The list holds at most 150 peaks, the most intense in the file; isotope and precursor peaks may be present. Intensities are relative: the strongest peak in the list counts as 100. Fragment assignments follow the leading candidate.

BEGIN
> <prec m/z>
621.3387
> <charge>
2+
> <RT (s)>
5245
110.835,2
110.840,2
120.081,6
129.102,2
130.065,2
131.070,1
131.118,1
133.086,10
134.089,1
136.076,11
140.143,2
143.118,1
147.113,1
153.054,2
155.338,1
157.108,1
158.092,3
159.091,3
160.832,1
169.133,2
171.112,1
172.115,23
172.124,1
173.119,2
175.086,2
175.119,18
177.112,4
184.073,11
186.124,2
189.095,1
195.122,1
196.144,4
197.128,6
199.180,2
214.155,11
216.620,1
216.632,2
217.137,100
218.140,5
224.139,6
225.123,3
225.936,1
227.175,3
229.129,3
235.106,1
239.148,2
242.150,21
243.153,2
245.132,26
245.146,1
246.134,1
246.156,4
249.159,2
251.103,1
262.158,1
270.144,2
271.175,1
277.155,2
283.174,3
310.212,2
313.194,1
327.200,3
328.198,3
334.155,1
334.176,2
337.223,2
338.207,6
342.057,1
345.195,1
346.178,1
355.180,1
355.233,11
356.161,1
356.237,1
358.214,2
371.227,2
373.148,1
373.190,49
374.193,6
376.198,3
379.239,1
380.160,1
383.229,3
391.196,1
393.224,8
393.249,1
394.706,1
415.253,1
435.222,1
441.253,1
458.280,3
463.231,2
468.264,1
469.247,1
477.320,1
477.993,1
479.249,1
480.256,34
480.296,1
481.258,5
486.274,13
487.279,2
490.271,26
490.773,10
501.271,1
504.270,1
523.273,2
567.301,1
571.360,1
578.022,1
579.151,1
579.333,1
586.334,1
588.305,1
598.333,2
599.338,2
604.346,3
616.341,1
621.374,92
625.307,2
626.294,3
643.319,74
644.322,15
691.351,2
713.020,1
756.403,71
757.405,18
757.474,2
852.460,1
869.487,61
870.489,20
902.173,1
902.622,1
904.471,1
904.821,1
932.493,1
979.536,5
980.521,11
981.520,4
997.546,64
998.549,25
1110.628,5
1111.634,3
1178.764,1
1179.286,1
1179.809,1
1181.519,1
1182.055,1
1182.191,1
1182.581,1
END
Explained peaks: imm(F) 120.081, imm(Y) 136.076, y1-H2O 157.108, y1-NH3 158.092, y1 175.119, internal-LL-CO 199.180, internal-IQ-CO 214.155, a2 217.137, a2 isotope 218.140, internal-LL 227.175, y2-NH3 229.129, internal-SF 235.106, internal-IQ 242.150, internal-IQ isotope 243.153, b2 245.132, b2 isotope 246.134, y2 246.156, internal-LY-CO 249.159, internal-YS 251.103, internal-LY 277.155, a3 345.195, b3-H2O 355.180, internal-IQL 355.233, b3-NH3 356.161, internal-IQL isotope 356.237, b3 373.190, b3 isotope 374.193, y3-NH3 376.198, y3 393.224, a4 458.280, y4-NH3 463.231, b4-H2O 468.264, b4-NH3 469.247, y4 480.256, y4 isotope 481.258, b4 486.274, b4 isotope 487.279, y8-H2O++ 490.271, y8-H2O++ isotope 490.773, y5-H2O 625.307, y5-NH3 626.294, y5 643.319, y5 isotope 644.322, y6 756.403, y6 isotope 757.405, y7-NH3 852.460, y7 869.487, y7 isotope 870.489, y8-H2O 979.536, y8-NH3 980.521, y8-NH3 isotope 981.520, y8 997.546, y8 isotope 998.549, y9 1110.628, y9 isotope 1111.634
Sequence: MIQLLYSFAR
Assignment confidence: 99%
Modifications: none
Monoisotopic mass: 1240.6638 Da
Error: -0.8 ppm
Share of listed intensity explained: 73%
Organism: Phaffia rhodozyma

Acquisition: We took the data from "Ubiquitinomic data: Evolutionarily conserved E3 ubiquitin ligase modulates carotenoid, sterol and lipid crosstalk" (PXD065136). The sample derives from Phaffia rhodozyma. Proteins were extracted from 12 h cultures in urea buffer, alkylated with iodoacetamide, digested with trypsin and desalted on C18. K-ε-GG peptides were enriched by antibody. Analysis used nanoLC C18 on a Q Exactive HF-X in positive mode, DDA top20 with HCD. Experimental condition: strain: CBS 6938; material: cells; time: 12 h culture; extract: K-ε-GG ubiquitin remnant peptide enrichment. The proteins were cleaved with trypsin. Fragmentation: HCD; instrument: Q Exactive HF-X.